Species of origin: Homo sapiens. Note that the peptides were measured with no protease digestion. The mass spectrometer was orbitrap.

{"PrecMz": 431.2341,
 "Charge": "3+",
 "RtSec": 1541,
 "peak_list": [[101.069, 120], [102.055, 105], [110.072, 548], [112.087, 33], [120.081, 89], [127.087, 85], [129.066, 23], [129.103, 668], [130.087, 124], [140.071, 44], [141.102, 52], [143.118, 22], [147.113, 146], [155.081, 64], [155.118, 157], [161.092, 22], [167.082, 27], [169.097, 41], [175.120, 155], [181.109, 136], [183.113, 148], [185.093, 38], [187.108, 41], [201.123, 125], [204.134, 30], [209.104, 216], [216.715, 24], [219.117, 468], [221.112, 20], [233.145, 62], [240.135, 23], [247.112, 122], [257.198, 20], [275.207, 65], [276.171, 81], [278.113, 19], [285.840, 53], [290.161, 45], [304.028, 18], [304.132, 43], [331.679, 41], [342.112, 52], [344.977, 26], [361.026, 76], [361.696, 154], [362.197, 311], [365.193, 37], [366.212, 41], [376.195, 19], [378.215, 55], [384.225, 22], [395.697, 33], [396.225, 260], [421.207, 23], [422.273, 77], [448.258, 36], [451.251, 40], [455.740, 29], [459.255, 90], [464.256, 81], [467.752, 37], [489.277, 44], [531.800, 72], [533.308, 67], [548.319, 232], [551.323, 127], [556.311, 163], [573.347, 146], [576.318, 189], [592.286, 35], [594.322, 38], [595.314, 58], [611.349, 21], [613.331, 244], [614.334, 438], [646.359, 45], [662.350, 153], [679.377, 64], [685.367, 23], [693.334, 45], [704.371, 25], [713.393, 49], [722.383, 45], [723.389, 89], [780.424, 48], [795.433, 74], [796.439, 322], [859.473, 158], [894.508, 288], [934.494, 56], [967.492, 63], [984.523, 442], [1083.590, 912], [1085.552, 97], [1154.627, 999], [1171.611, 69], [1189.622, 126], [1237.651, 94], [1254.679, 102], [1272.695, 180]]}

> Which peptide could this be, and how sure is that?
HAVGPQEIRER - good

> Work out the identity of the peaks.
{"175.120": "y1", "573.347": "y4", "464.256": "y7(2+)", "984.523": "y8", "1083.590": "y9", "1154.627": "y10", "209.104": "b2", "365.193": "b4", "685.367": "y5-NH3", "455.740": "y7-NH3(2+)", "967.492": "y8-NH3", "290.161": "b3-H2O", "181.109": "a2", "102.055": "imm. E", "110.072": "imm. H", "112.087": "imm. R-NH3"}

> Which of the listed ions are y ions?
y1, y4, y7, y8, y9 and y10.

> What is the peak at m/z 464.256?
mz=464.256; ion=y7(2+); description=the last 7 residues (PQEIRER), charge 2+